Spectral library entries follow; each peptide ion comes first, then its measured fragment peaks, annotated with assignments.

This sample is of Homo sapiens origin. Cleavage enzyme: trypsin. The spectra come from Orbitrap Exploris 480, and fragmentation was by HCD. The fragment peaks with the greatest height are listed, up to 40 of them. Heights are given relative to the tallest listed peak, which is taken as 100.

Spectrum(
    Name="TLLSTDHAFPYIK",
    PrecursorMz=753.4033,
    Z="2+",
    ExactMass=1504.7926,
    moz=[1291.671, 1276.660, 1246.616, 1205.628, 1178.584, 1092.545, 1091.554, 986.494, 945.402, 944.392, 875.480, 839.427, 772.366, 738.420, 715.348, 667.386, 656.332, 646.339, 589.797, 560.304, 520.314, 447.221, 404.216, 313.152, 302.154, 295.141, 261.156, 260.197, 244.130, 231.117, 229.119, 226.364, 218.151, 215.140, 203.122, 201.124, 190.119, 187.144, 187.072, 173.092],
    i=[41, 35, 28, 20, 57, 65, 20, 42, 32, 17, 20, 18, 16, 15, 15, 17, 23, 36, 18, 16, 41, 24, 16, 24, 34, 16, 54, 23, 69, 27, 18, 58, 20, 82, 43, 20, 55, 100, 18, 48],
    ann=["y11", "", "b11", "", "y10", "", "y9", "b9", "", "", "y7", "b8", "", "y6", "", "y5", "", "y11++", "y10++", "", "y4", "", "", "", "", "", "", "y2", "", "", "", "", "", "b2", "", "internal LS", "", "a2", "", ""]
)
Match probability: 99%

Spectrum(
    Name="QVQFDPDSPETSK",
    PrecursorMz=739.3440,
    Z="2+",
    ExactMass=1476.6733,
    moz=[1278.558, 1250.554, 1233.534, 1232.546, 1207.526, 1122.495, 1078.486, 975.428, 965.398, 860.400, 842.390, 805.368, 763.349, 734.333, 730.339, 648.320, 616.774, 600.279, 561.289, 486.241, 430.704, 401.168, 391.161, 374.135, 356.193, 339.166, 338.182, 335.193, 272.124, 259.109, 234.145, 228.134, 226.380, 226.346, 211.108, 210.124, 201.087, 200.140, 183.113, 182.129],
    i=[5, 19, 18, 4, 4, 33, 13, 33, 20, 100, 7, 9, 5, 5, 30, 23, 8, 16, 21, 4, 8, 4, 9, 6, 11, 45, 11, 8, 6, 4, 7, 21, 14, 12, 11, 12, 11, 37, 22, 10],
    ann=["", "y11", "y11-NH3", "y11-H2O", "", "y10", "", "y9", "", "y8", "y8-H2O", "", "y7", "", "precursor-H2O++", "y6", "y11-H2O++", "b5-H2O", "y5", "", "y8++", "", "internal QFD", "", "b3", "b3-NH3", "b3-H2O", "y3", "", "", "y2", "b2", "", "", "b2-NH3", "b2-H2O", "", "a2", "", ""]
)
Match probability: 99%

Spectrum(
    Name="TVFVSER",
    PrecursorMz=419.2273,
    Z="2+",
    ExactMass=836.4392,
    moz=[675.358, 673.391, 664.372, 654.312, 637.331, 636.316, 620.325, 619.331, 617.324, 616.370, 610.285, 588.326, 576.285, 502.300, 490.264, 425.265, 403.230, 396.182, 391.194, 338.182, 294.666, 288.203, 226.384, 226.352, 223.108, 219.150, 201.124, 200.140, 185.165, 175.119, 173.129, 157.134, 147.113, 136.076, 130.086, 129.102, 127.051, 120.081, 110.071, 101.071],
    i=[21, 13, 6, 8, 100, 6, 5, 16, 10, 5, 9, 12, 6, 10, 17, 6, 16, 7, 16, 6, 6, 55, 18, 47, 6, 7, 27, 10, 21, 36, 99, 7, 16, 33, 7, 21, 5, 16, 7, 16],
    ann=["", "", "", "", "y5", "", "", "", "", "", "", "", "", "", "y4", "", "", "", "y3", "", "", "", "", "", "", "", "b2", "", "", "y1", "a2", "", "", "", "", "", "", "F immonium", "", ""]
)
Match probability: 98%